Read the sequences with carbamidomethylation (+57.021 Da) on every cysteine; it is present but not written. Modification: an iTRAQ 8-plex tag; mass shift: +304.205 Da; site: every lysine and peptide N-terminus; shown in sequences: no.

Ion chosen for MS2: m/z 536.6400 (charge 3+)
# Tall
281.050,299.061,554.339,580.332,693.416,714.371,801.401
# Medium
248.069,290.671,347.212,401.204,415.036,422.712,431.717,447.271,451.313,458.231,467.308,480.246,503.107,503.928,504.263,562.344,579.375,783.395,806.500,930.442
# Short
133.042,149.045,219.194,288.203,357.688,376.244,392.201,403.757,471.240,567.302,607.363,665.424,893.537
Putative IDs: {"DFFSEVQK": 0.90}
PTMs: only the fixed ones | Bond coverage: 6 of 7 | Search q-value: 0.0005 | Species: Phaeodactylum tricornutum | Neutral mass: 1606.898 Da
Peak annotations:
y1: 451.31
y2-NH3: 562.34
b2: 567.30
y2: 579.38
b3: 714.37
b4-H2O: 783.40
b4: 801.40
b5: 930.44

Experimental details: In terms of species, the sample is from Phaeodactylum tricornutum. Sample conditions: material: cells. The protease here was trypsin. The mass spectrometer was LTQ Orbitrap Velos.